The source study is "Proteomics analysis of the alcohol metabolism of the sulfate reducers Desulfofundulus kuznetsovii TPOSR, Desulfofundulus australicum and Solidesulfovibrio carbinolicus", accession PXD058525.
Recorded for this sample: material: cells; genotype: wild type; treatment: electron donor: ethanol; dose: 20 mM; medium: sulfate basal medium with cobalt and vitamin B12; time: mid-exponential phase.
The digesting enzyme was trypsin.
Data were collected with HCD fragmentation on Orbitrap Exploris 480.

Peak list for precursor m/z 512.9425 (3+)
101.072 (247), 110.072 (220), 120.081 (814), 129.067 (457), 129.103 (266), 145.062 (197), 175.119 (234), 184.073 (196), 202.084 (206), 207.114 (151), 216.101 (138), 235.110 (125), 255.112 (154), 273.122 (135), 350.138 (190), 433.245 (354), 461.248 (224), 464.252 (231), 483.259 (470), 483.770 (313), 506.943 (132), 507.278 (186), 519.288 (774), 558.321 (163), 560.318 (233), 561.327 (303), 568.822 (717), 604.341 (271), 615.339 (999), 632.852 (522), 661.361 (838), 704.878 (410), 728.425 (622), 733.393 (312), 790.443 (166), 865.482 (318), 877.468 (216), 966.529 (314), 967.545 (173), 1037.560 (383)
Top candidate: AGSGGAVATHIGHVFR (confidence 99%)
PTMs: none; Elemental formula: C67H105N23O19; Intensity explained: 79%; Backbone bonds with an ion: 13 of 15; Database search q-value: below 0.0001; From protein: tRNA (adenine(58)-N(1))-methyltransferase TrmI (C3Y92_07690, A0A4P6HKH0); Position in protein: 42-57; Stretches of unproven order: H13-F15
Fragment assignments: 101.072: a2, 110.072: immonium H, 120.081: immonium F, 129.067: b2, 145.062: internal GS, 175.119: y1, 184.073: internal GSG-H2O, 202.084: internal GSG, 216.101: b3, 255.112: b4-H2O, 273.122: b4, 433.245: y7(2+), 483.770: y8(2+), 506.943: precursor-H2O(3+), 507.278: precursor-H2O(3+) M+1, 519.288: y9(2+), 558.321: y4, 568.822: y10(2+), 604.341: y11(2+), 615.339: y5, 632.852: y12(2+), 661.361: y13(2+), 704.878: y14(2+), 728.425: y6, 733.393: y15(2+), 865.482: y7, 966.529: y8, 1037.560: y9